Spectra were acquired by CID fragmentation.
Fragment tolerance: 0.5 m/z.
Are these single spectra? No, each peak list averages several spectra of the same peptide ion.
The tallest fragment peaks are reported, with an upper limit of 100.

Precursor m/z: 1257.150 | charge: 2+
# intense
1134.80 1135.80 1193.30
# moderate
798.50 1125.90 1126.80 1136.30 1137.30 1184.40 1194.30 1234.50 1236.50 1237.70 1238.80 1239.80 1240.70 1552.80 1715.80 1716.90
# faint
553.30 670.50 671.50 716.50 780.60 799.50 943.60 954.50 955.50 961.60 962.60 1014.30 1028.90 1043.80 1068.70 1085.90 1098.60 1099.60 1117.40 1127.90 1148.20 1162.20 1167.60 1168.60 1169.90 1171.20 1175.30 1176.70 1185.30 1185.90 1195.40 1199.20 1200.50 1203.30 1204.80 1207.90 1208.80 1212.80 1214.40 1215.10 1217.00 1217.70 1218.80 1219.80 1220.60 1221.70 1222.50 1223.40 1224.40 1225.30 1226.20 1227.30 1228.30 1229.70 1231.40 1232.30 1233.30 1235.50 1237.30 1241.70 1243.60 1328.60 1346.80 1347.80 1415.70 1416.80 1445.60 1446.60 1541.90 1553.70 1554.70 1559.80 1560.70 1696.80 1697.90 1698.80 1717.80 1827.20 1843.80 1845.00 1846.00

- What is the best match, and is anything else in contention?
  * IKGEIEFHNVTFHYPSRPDVK (confidence 99%)

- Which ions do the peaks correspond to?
  * 670.50 = b6
* 671.50 = b6 iso1
* 798.50 = y7
* 954.50 = b8
* 955.50 = b8 iso1
* 961.60 = y8
* 962.60 = y8 iso1
* 1098.60 = y9
* 1099.60 = y9 iso1
* 1134.80 = b19^2+
* 1167.60 = b10
* 1168.60 = b10 iso1
* 1184.40 = b20^2+
* 1328.60 = y11-H2O
* 1346.80 = y11
* 1347.80 = y11 iso1
* 1415.70 = b12
* 1416.80 = b12 iso1
* 1541.90 = y13-H2O
* 1552.80 = b13
* 1553.70 = b13 iso1
* 1559.80 = y13
* 1560.70 = y13 iso1
* 1696.80 = y14
* 1697.90 = b14-H2O
* 1715.80 = b14
* 1716.90 = b14 iso1
* 1843.80 = y15
* 1845.00 = y15 iso1